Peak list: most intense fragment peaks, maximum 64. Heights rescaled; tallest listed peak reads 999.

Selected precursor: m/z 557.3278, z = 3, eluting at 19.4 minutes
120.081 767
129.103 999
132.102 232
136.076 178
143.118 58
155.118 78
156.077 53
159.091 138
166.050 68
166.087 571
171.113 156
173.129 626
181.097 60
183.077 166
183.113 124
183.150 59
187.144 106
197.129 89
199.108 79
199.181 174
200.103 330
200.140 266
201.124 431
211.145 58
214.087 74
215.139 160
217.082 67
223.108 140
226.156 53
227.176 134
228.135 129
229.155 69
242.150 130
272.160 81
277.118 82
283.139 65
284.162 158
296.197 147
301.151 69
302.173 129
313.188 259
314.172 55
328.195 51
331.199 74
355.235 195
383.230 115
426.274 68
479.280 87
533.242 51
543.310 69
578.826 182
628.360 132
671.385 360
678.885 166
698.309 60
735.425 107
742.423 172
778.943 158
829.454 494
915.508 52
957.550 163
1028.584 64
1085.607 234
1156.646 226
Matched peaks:
- 132.102: y1
- 173.129: a2
- 183.113: b2-H2O
- 200.103: int(AGA)
- 201.124: b2
- 228.135: int(VAG)
- 272.160: int(TVA)
- 283.139: int(APN)
- 284.162: int(SLT-H2O)
- 296.197: b3-H2O
- 302.173: int(SLT)
- 479.280: y9^2
- 543.310: y11^2
- 578.826: y12^2
- 628.360: y13^2
- 671.385: y6
- 678.885: y14^2
- 735.425: y15^2
- 742.423: y7
- 778.943: y16^2
- 829.454: y8
- 957.550: y9
- 1028.584: y10
- 1085.607: y11
- 1156.646: y12
Possible sequences:
1) ISLTVAGAKSAPNRTAL (almost certain, 99%)
Mods: none | Formula: C72H128N22O23 | Bond coverage: 12 of 16 | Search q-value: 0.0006 | Protein: Large ribosomal subunit protein bL25 (rplY, A0A0K2G7Z5) | Residues: 61-77 | Protein's organism: Nitrospira moscoviensis | Precursor neutral mass: 1668.962 Da

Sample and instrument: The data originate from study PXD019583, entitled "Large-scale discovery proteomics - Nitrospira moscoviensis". In terms of species, the sample is from Nitrospira moscoviensis. Experimental condition: strain: M-1; genome: NZ_CP011801.1; material: cells; medium: NOB mineral salts medium with nitrite; setting: membrane bioreactor, steady state; extract: membrane protein fraction (DDM solubilised). The peptides result from digestion with chymotrypsin. The instrument was Q Exactive.